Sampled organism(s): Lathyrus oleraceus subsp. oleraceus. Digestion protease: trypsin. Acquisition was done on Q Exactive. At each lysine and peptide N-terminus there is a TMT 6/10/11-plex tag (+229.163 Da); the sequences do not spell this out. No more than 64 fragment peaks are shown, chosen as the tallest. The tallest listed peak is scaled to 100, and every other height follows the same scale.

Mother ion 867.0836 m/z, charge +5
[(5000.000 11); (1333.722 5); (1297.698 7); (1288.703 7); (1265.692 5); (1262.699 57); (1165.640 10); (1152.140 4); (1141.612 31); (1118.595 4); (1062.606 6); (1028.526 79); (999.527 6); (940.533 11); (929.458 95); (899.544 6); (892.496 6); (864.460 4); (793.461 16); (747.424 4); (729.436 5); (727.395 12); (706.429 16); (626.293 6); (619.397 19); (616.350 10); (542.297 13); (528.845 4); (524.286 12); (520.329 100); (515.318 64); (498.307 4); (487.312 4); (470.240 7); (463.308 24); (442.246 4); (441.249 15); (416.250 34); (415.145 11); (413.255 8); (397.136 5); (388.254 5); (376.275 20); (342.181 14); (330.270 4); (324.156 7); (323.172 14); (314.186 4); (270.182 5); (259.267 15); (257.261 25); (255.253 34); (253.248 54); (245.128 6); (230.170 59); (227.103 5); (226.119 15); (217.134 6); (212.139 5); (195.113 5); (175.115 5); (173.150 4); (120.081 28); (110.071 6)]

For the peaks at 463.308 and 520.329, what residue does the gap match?
Taking the difference yields 57.021, in agreement with glycine (G), residue mass 57.021.

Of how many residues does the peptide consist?
Number of residues: 33.

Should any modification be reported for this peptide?
Modifications to report: none.

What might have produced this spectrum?
WVPDSDVIVGLLEEKYPEPPFVTPPQFSSVGSK
Probability: 90%

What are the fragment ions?
376.275 [y1], 463.308 [y2], 520.329 [y3], 619.397 [y4], 706.429 [y5], 793.461 [y6], 940.533 [y7], 1165.640 [y9], 1262.699 [y10], 416.250 [b1], 515.318 [b2], 727.395 [b4], 929.458 [b6], 1028.526 [b7], 1141.612 [b8], 1297.698 [b10], 388.254 [a1], 195.113 [int(PP)], 217.134 [int(PF-CO)], 226.119 [int(PQ)], 227.103 [int(PE)], 245.128 [int(PF)], 270.182 [int(IVG)], 323.172 [int(PPQ)], 324.156 [int(PEP)], 342.181 [int(PPF)], 415.145 [int(PDSD)], 441.249 [int(PPFV)], 470.240 [int(PPQF)], 542.297 [int(PPFVT)], 616.350 [int(EEK)], 729.436 [int(LEEK)], 747.424 [int(EKYP)], 120.081 [imm. F], 230.170 [whole tag]